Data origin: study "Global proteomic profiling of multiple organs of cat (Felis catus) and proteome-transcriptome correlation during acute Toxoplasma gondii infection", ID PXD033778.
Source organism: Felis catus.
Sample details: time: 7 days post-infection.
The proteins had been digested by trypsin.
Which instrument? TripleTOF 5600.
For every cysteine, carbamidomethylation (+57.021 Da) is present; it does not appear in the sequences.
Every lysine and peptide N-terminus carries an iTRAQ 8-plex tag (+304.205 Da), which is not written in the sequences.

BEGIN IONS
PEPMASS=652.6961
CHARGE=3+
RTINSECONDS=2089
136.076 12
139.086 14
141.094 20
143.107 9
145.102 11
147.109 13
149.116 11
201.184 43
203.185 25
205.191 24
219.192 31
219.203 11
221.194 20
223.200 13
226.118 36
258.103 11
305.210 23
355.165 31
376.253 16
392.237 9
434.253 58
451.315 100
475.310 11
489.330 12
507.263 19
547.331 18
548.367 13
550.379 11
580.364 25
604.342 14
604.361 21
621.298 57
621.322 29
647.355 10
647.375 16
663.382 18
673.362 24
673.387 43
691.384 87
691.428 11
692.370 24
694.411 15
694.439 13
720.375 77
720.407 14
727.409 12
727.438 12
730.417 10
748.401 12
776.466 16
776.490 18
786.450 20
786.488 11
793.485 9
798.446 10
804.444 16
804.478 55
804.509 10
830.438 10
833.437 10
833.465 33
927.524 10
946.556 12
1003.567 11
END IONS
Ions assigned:
y1: 451.315
y2: 580.364
y3: 727.438
y5: 927.524
b1: 434.253
b2: 547.331
b3: 604.361
b4: 691.384
b5: 804.478
b4-H2O: 673.387
tag ion: 305.210
ID: ELGSLPQEAFEK
P(correct): 99%
Mods: only the fixed ones; Precursor error: -8.2 ppm; Share of listed intensity explained: 32%; Species: Felis catus; Measured neutral mass: 1955.066 Da
Apparently also in the isolation window: SDNVLLGMEGSVK (3+), giving y4 694.439, b5 833.465, b6 946.556, b7 1003.567